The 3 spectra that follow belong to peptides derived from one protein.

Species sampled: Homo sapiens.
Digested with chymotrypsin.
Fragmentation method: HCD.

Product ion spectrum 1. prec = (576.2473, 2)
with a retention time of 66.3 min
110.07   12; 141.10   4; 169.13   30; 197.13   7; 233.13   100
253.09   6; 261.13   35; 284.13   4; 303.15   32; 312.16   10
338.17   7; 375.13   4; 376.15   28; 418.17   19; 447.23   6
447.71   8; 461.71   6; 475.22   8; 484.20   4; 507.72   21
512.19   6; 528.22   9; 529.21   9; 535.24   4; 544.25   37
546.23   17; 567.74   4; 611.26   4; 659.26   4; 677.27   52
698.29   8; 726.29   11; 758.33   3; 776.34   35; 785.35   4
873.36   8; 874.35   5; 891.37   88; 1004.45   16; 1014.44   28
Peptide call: M(ox)LDVMQDHF
Probability correct: 0.99
Fragment ions:
110.07,Imm-H
197.13,b2-CH4SO
233.13,a2
253.09,internal-DH
261.13,b2
303.15,y2
312.16,b3-CH4SO
375.13,internal-MQD
376.15,b3
418.17,y3
447.23,a4
475.22,b4
512.19,internal-MQDH
528.22,y4-H2O
529.21,y4-NH3
544.25,precursor-CH4SO++
546.23,y4
567.74,precursor-NH3++
659.26,y5-H2O
677.27,y5
758.33,y6-H2O
776.34,y6
785.35,b7-CH4SO
873.36,y7-H2O
874.35,y7-NH3
891.37,y7
1004.45,y8

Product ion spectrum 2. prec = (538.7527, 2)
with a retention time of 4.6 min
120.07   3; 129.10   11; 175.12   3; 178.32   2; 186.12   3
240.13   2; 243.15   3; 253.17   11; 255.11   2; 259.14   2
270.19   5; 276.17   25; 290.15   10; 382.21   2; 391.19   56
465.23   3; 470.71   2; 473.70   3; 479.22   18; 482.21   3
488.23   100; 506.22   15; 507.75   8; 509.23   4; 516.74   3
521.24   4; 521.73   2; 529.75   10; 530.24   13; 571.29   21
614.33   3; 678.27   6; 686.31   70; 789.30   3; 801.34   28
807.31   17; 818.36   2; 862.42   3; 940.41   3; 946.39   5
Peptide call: IREGDDDRT
Probability correct: 0.99
Fragment ions:
120.07,y1
253.17,b2-NH3
259.14,y2-NH3
270.19,b2
276.17,y2
382.21,b3-NH3
391.19,y3
470.71,b8-NH3++
473.70,y8-NH3++
479.22,b8++
482.21,y8++
506.22,y4
529.75,precursor-H2O++
530.24,precursor-NH3++
571.29,b5
678.27,y6
686.31,b6
789.30,y7-H2O
801.34,b7
807.31,y7
940.41,b8-NH3
946.39,y8-NH3

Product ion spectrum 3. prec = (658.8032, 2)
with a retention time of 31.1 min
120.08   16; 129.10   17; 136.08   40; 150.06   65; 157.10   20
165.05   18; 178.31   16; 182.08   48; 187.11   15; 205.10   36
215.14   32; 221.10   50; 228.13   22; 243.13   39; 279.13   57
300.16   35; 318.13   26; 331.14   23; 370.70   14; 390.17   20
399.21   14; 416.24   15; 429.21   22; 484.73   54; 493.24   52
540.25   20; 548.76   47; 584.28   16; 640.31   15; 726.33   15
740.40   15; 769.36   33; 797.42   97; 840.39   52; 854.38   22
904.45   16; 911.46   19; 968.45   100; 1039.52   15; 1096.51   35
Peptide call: LEM(ox)IHEAQQAM
Probability correct: 0.99
Fragment ions:
150.06,y1
215.14,a2
221.10,y2
243.13,b2
331.14,y3-H2O
390.17,b3
484.73,b8++
540.25,b9-NH3++
548.76,b9++
584.28,b10++
640.31,b5
769.36,b6
840.39,b7
904.45,b8-CH4SO
968.45,b8
1096.51,b9

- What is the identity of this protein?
  Clusterin (CLU, P10909).

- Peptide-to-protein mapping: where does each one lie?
  MLDVMQDHF (172-180), LEMIHEAQQAM (248-258), IREGDDDRT (275-283).

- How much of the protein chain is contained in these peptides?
  They account for 29 of the protein's 449 residues (6%).